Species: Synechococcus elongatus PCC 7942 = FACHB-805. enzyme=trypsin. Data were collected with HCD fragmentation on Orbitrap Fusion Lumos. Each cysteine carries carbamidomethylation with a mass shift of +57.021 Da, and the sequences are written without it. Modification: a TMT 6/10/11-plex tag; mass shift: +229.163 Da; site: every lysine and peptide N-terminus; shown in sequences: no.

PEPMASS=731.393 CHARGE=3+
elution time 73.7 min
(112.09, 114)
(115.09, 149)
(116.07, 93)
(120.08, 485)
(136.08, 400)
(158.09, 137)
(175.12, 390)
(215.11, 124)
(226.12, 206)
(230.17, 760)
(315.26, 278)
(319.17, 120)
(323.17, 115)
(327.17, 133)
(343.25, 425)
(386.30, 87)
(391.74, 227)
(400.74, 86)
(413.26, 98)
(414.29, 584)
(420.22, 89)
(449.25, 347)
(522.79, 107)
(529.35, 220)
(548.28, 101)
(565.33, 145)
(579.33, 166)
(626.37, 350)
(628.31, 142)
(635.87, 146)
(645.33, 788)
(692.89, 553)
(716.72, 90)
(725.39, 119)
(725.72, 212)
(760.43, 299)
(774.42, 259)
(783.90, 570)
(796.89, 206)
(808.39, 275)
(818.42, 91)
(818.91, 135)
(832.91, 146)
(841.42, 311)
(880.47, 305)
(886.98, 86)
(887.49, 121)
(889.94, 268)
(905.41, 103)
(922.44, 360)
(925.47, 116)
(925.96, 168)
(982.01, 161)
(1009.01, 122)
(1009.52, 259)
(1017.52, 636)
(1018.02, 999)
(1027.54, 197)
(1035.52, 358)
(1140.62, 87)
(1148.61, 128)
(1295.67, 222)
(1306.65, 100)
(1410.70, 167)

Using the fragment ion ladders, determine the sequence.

Taking the precursor at m/z 731.393 with its charge of 3+, we get a neutral mass of 2191.157 Da.

y ladder as read from the C-terminus, with water plus a proton (19.018) as the base:
y1 175.12: +156.10 = R
y3 319.17: +144.05 = possibly G + S (order not shown)
y4 420.22: +101.05 = T
y5 548.28: +128.06 = Q
y6 645.33: +97.05 = P
y7 808.39: +163.06 = Y
y8 922.44: +114.05 = N
y9 1035.52: +113.08 = L/I
y10 1148.61: +113.09 = L/I
y11 1295.67: +147.06 = F
y12 1410.70: +115.03 = D
From the final y ion to the whole peptide (MH+): 781.46 = a gap, left open

b ions: N-terminus first, starting mass one proton (1.007):
b1 343.25: +342.24 = L/I with the terminal +229.16
b2 414.29: +71.04 = A
b4 626.37: +212.08 = possibly D + P (order not shown)

b 626.37 plus y 1410.70 differs from the neutral mass plus two protons by 156.10 = R

Partial sequence: LA{212.08}RDFLLNYPQT{144.05}R. L is written for L/I.

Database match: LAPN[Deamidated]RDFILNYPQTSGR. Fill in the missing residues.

PN[Deamidated] accounts for the 212.08 gap (calc. 212.080).
SG accounts for the 144.05 gap (calc. 144.053).
Whole peptide: calculated 2191.159 Da, measured 2191.157.

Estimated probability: 99%
What each peak is:
- 112.09: immonium R-NH3
- 120.08: immonium F
- 136.08: immonium Y
- 158.09: y1-NH3+
- 175.12: y1+
- 215.11: y2-NH3+
- 226.12: internal PQ
- 230.17: cleaved tag
- 315.26: a1+
- 319.17: y3+
- 323.17: y6++
- 327.17: internal PQT
- 343.25: b1+
- 386.30: a2+
- 391.74: b5++
- 414.29: b2+
- 420.22: y4+
- 449.25: b6++
- 522.79: b7++
- 548.28: y5+
- 579.33: b8++
- 626.37: b4+
- 628.31: y6-NH3+
- 635.87: b9++
- 645.33: y6+
- 692.89: b10++
- 725.39: precursor-H2O+++
- 725.72: precursor-NH3+++
- 774.42: b11++
- 783.90: y13++
- 808.39: y7+
- 832.91: y14-NH3++
- 841.42: y14++
- 880.47: b6-NH3+
- 886.98: b13++
- 887.49: b13++ isotope
- 889.94: y15++
- 905.41: y8-NH3+
- 922.44: y8+
- 925.47: y16++
- 925.96: y16++ isotope
- 1027.54: b7-NH3+
- 1035.52: y9+
- 1140.62: b8-NH3+
- 1148.61: y10+
- 1295.67: y11+
- 1410.70: y12+